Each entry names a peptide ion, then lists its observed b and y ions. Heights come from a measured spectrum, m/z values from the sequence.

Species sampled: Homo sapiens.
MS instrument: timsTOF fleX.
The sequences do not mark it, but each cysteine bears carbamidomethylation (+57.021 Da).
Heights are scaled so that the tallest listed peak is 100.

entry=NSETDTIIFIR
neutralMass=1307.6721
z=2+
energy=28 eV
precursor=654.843
Ion m/z	INTENSITY	Ion
331.125	38	b3
432.173	100	b4
435.271	59	y3
547.199	67	b5
548.355	56	y4
648.247	28	b6
661.440	75	y5
761.331	36	b7
762.487	90	y6
874.415	68	b8
877.514	41	y7
978.562	92	y8
1107.604	94	y9
1194.636	20	y10
$$$$

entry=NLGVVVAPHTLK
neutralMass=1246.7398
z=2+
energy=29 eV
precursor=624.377
Ion m/z	INTENSITY	Ion
228.134	30	b2
285.156	80	b3
384.224	58	b4
483.293	39	b5
498.303	100	y4
595.356	71	y5
666.393	36	y6
765.462	65	y7
864.530	34	y8
963.599	46	y9
988.557	44	b10
1020.620	64	y10
$$$$

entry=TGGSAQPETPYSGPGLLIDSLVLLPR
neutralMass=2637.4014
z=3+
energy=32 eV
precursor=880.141
Ion m/z	INTENSITY	Ion
272.172	66	y2
385.256	46	y3
498.340	50	y4
502.226	65	b6
597.408	100	y5
728.321	40	b8
731.953	61	y14++
797.524	9	y7
829.369	45	b9
905.527	41	y17++
912.551	40	y8
956.051	57	y18++
1025.635	35	y9
1069.099	40	y20++
1138.719	17	y10
1176.517	32	b12
1500.697	27	b16
1613.781	9	b17
$$$$

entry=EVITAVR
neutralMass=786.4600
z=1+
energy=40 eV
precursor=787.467
Ion m/z	INTENSITY	Ion
345.224	21	y3
443.250	35	b4
446.272	56	y4
514.287	100	b5
658.425	61	y6
$$$$

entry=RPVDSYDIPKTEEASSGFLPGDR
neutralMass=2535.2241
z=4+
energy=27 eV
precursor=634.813
Ion m/z	INTENSITY	Ion
347.167	16	y3
381.201	4	y7++
424.717	32	y8++
444.220	100	y4
468.257	46	b4
557.304	42	y5
636.833	30	b11++
701.354	59	b12++
704.373	46	y6
718.352	49	b6
761.394	45	y7
765.875	31	b13++
833.379	30	b7
848.426	17	y8
888.426	41	b16++
916.937	31	b17++
935.458	18	y9
946.463	38	b8
990.471	26	b18++
991.479	40	y18++
1043.516	15	b9
1047.013	17	b19++
$$$$

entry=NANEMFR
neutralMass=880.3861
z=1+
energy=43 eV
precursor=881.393
Ion m/z	INTENSITY	Ion
322.187	56	y2
453.228	100	y3
560.213	38	b5
696.313	62	y5
707.282	53	b6
$$$$